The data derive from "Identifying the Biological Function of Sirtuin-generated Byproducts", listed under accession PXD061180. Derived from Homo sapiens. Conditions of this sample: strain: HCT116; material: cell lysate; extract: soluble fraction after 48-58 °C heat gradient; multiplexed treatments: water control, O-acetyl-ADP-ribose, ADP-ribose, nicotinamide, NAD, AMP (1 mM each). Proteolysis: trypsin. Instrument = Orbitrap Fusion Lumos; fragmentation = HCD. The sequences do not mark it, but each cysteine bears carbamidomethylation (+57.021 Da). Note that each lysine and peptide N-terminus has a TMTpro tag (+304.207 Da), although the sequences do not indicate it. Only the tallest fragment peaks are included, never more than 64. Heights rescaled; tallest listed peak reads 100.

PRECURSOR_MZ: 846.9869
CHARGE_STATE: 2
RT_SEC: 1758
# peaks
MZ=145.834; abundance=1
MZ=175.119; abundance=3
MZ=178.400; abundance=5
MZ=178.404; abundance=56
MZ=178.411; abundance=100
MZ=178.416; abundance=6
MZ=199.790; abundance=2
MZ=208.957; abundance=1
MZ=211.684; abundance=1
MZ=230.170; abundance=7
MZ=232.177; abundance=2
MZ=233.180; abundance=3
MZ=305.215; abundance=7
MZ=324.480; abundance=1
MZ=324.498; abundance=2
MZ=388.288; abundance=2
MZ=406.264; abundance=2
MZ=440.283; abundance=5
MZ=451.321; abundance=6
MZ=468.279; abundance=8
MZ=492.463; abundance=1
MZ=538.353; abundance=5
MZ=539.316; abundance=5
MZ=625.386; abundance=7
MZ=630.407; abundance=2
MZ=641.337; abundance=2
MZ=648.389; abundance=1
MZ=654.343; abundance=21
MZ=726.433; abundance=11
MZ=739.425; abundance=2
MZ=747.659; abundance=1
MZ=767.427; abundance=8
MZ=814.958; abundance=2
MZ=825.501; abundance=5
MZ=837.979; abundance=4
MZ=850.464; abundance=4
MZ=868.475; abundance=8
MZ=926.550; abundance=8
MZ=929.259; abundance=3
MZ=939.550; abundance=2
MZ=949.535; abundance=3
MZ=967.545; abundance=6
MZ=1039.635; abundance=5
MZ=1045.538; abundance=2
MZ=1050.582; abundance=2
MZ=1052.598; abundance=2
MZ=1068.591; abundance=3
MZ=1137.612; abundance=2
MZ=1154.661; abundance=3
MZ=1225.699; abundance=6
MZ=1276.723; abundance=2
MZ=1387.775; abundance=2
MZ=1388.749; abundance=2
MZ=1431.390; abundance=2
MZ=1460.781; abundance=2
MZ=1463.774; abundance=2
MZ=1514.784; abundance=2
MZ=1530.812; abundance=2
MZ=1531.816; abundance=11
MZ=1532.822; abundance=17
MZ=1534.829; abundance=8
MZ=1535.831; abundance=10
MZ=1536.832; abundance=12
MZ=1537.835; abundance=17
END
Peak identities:
* 305.215 = tag ion
* 440.283 = a1
* 451.321 = y1
* 468.279 = b1
* 538.353 = y2
* 539.316 = b2
* 625.386 = y3
* 654.343 = b3
* 726.433 = y4
* 767.427 = b4
* 825.501 = y5
* 837.979 = precursor-18^2
* 850.464 = b5-18
* 868.475 = b5
* 926.550 = y6
* 939.550 = a6
* 949.535 = b6-18
* 967.545 = b6
* 1039.635 = y7
* 1050.582 = b7-18
* 1068.591 = b7
* 1137.612 = b8-18
* 1154.661 = y8
* 1225.699 = y9
Peptide call: YADITVTSSK
Chance of being right: 0.99
Modified residues: only the fixed ones
Monoisotopic mass: 1691.9591 Da
Error: +0.1 ppm
Cleavages seen: 9 of 9
Protein's organism: Homo sapiens
Precursor neutral mass: 1691.959 Da